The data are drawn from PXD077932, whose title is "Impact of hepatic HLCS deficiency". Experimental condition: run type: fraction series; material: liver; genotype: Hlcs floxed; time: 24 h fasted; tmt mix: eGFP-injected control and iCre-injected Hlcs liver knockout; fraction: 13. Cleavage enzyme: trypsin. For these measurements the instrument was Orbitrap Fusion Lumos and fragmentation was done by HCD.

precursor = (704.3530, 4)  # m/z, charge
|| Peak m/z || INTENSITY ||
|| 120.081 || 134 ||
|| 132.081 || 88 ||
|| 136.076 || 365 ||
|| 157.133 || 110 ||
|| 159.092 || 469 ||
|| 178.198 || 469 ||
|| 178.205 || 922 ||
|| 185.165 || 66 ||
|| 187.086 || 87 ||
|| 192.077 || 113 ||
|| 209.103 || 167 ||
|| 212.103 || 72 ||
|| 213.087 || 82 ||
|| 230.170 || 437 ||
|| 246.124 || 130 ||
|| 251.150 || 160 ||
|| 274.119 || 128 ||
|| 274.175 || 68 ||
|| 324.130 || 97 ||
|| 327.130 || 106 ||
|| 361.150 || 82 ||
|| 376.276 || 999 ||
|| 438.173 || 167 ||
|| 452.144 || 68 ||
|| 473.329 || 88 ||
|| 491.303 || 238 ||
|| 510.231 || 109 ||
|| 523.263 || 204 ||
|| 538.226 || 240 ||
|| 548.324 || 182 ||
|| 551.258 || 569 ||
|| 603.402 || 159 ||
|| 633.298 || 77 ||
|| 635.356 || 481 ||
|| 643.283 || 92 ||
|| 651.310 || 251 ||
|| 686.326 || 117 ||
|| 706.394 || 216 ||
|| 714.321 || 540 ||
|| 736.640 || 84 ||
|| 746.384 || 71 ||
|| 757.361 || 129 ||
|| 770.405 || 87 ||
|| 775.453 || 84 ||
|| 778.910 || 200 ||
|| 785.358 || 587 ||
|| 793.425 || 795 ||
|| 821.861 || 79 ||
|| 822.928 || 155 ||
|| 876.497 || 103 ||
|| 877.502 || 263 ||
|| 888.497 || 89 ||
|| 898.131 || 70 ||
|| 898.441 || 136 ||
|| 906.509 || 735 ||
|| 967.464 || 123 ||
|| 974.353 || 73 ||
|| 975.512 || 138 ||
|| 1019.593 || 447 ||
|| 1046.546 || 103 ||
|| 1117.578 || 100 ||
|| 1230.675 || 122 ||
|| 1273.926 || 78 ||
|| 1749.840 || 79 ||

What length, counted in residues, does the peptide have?
Peptide length = 25 residues.

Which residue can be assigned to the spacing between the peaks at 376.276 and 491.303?
For a gap of 115.027, the match is aspartate (D), with residue mass 115.027.

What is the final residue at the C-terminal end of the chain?
Residue: lysine (K).

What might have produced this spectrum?
AHDGGIYAISWSPDSTHLLSASGDK[TMT6plex]
Certainty: 99%
Other contenders: none found

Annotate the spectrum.
376.276 y1, 491.303 y2, 548.324 y3, 635.356 y4, 706.394 y5, 793.425 y6, 906.509 y7, 1019.593 y8, 778.910 y13²⁺, 209.103 b2, 324.130 b3, 438.173 b5, 551.258 b6, 714.321 b7, 785.358 b8, 898.441 b9, 888.497 y7-H2O, 967.464 b10-H2O, 523.263 a6, 686.326 a7, 757.361 a8, 213.087 int. PD, 246.124 int. SW-CO, 251.150 int. HL, 274.119 int. SW, 361.150 int. SWS, 538.226 int. PDSTH, 651.310 int. PDSTHL, 136.076 imm. Y, 159.092 imm. W, 230.170 cleaved tag

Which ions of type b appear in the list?
b2, b3, b5, b6, b7, b8 and b9.